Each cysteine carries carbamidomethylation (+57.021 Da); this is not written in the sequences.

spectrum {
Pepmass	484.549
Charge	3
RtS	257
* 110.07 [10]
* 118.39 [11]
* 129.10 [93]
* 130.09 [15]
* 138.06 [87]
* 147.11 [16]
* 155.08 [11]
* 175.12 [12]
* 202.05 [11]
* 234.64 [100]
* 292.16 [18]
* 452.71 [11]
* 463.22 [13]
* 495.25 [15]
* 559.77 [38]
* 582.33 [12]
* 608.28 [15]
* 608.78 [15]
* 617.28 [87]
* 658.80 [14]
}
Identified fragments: 175.12 y1; 234.64 y3(2+); 292.16 y4(2+); 495.25 y7(2+); 559.77 y8(2+); 617.28 y9(2+); 608.28 y9-H2O(2+); 608.78 y9-NH3(2+); 155.08 b2-CH4SO; 463.22 p-CH4SO(3+); 110.07 imm H
Rank 1: AM[Oxidation]DEYKDDHRR
Assignment confidence: high
Alternatives: none close
Modifications: oxidation on M2; Explained intensity: 55%; Backbone bonds with an ion: 6 of 10; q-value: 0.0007; Protein match: Immunoglobulin-binding protein 1 (100123895, A0A7M7G8Z2); Position in protein: 346-356; Precursor neutral mass: 1450.625 Da

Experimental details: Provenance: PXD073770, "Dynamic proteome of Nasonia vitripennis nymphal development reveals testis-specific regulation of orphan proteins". The biological material was derived from Nasonia vitripennis. Digestion of the proteins employed trypsin. Spectra were acquired on Q Exactive HF.